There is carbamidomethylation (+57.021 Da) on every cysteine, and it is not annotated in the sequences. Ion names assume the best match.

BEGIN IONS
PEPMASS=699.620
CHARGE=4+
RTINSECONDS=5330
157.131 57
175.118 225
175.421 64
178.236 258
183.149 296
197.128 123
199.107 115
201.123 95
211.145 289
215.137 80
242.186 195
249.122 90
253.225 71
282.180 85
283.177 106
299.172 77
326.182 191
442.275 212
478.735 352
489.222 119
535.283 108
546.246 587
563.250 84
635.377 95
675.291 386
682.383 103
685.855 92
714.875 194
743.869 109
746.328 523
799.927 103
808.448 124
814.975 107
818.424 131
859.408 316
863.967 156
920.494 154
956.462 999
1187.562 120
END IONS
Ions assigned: 956.462 is y9, 546.246 is y5, 746.328 is y7, 675.291 is y6, 478.735 is y9(2+), 859.408 is y8, 183.149 is internal-LP-28, 211.145 is internal-LP, 175.118 is y1, 242.186 is b2, 714.875 is b13(2+), 863.967 is b16(2+), 920.494 is b17(2+), 489.222 is y4, 535.283 is y10(2+), 814.975 is b16-98(2+), 283.177 is internal-KPG, 799.927 is b15(2+), 282.180 is internal-PLA, 299.172 is internal-LGQ
Match: LKPGKS(+79.97)LPLGVEELGQLPLAEGPCGR
Estimated confidence: 90%
Could also be: none found
Backbone bonds with an ion: 11 of 25
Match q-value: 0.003
From protein: Regulator of G-protein signaling 14 (Rgs14, P97492)
Protein positions: 213-238
Organism: Mus musculus
Order not fixed by the main ion series: L1-K2, P3-E13, L14-G15, P23-G25

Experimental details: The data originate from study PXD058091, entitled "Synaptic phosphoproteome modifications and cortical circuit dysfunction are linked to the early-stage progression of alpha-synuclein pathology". Derived from Mus musculus. Recorded for this sample: strain: C57; material: sensorimotor cortex homogenate; treatment: alpha-synuclein preformed fibrils; time: 3 months post-injection; extract: phosphopeptide enrichment (PolyMAC). The enzyme used for digestion was trypsin. MS instrument: Orbitrap Fusion Lumos | fragmentation: HCD.